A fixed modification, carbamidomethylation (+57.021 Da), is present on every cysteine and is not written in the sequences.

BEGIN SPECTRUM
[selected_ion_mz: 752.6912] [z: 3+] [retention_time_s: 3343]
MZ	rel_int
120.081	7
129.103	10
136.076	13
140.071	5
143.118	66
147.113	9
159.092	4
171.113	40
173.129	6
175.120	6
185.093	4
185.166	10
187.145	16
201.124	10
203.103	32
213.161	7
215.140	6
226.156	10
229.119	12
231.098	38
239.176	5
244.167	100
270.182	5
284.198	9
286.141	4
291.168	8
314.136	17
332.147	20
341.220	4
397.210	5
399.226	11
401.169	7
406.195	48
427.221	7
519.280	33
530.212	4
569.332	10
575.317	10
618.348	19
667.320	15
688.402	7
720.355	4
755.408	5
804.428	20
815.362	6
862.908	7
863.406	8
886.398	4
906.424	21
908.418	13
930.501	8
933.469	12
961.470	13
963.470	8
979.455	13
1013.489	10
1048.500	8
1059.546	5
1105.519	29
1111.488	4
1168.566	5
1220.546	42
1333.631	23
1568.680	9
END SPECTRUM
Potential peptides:
#1 TETISGNAQWFEDHAPIDPK (prob. 0.90)
Formula: C100H146N26O34 | Calculated monoisotopic mass: 2255.0495 Da | Intensity explained: 34% | Bonds covered: 8 of 19 | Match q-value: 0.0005 | Residues the ladder does not order: T1-E2, G6-W10, F11-A15, P16-D18
Marked peaks: 120.081 is immonium F | 129.103 is y1-H2O+ | 147.113 is y1+ | 159.092 is immonium W | 203.103 is a2+ | 226.156 is y2-H2O+ | 231.098 is b2+ | 244.167 is y2+ | 314.136 is b3-H2O+ | 332.147 is b3+ | 397.210 is internal APID | 427.221 is b4-H2O+ | 569.332 is y5+ | 862.908 is y15++ | 863.406 is y15++ 13C | 906.424 is y16++ | 1013.489 is y18++ | 1168.566 is y10+

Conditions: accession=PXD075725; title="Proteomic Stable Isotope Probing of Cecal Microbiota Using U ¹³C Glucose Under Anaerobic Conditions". The protease here was trypsin. The instrument was Orbitrap Fusion Lumos, and the fragmentation method was HCD.